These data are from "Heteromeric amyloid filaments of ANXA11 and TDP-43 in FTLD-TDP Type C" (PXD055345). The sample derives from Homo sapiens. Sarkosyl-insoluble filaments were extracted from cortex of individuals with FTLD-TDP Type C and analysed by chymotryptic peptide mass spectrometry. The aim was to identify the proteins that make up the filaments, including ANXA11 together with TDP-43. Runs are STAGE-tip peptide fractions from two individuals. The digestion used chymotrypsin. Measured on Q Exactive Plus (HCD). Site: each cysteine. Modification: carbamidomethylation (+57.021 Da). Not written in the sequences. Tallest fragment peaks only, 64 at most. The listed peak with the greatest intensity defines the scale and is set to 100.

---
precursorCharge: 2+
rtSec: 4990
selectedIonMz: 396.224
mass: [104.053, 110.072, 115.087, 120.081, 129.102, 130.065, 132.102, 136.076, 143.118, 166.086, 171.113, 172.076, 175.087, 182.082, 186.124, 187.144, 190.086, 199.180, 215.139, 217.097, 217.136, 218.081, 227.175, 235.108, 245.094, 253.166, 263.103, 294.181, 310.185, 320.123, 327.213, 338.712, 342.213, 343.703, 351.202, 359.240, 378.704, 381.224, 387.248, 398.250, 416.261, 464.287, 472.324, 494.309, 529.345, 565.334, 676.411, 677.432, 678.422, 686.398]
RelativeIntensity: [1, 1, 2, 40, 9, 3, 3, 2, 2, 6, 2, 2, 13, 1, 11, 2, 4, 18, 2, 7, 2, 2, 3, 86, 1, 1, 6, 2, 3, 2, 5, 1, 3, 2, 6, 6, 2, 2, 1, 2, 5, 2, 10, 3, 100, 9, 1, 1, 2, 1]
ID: DFGLRAL
Assignment confidence: tentative
Other contenders: DFGLARL, speculative
More than one peptide fits the precursor and some of the fragments.
Peak assignments for the first candidate: {"120.081": "imm F", "132.102": "y1", "143.118": "int GL-CO", "171.113": "int GL", "235.108": "a2", "245.094": "b2-H2O", "263.103": "b2", "320.123": "b3", "327.213": "int GLR", "338.712": "y6++", "342.213": "y3-NH3", "359.240": "y3", "398.250": "int GLRA", "472.324": "y4", "529.345": "y5", "676.411": "y6"}